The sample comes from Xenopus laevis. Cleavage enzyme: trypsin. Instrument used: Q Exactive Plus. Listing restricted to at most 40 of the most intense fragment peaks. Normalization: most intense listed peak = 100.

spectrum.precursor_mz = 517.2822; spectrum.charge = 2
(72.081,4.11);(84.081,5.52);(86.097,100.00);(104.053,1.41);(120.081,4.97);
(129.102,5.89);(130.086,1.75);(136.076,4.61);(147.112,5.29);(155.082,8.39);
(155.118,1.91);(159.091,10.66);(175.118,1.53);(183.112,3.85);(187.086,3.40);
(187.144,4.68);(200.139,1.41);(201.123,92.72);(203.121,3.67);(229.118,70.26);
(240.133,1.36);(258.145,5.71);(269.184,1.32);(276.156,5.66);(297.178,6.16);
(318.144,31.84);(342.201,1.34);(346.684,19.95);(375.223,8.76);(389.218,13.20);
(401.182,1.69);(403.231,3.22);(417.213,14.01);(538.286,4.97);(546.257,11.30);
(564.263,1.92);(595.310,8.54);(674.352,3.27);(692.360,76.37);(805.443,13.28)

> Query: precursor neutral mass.
First m/z − 1.00728, then × 2: 1032.550 Da.

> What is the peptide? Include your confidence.
1) N(deam)LLPGYVEK - secure

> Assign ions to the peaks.
147.112 = y1; 276.156 = y2; 375.223 = y3; 538.286 = y4; 595.310 = y5; 692.360 = y6; 346.684 = y6²⁺; 805.443 = y7; 403.231 = y7²⁺; 229.118 = b2; 342.201 = b3; 129.102 = y1-H2O; 130.086 = y1-NH3; 258.145 = y2-H2O; 674.352 = y6-H2O; 201.123 = a2; 155.082 = PG internal; 318.144 = PGY internal; 417.213 = PGYV internal; 546.257 = PGYVE internal; 72.081 = imm(V); 84.081 = imm(K-NH3); 86.097 = imm(L/I); 136.076 = imm(Y)

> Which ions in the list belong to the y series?
y1, y2, y3, y4, y5, y6 and y7.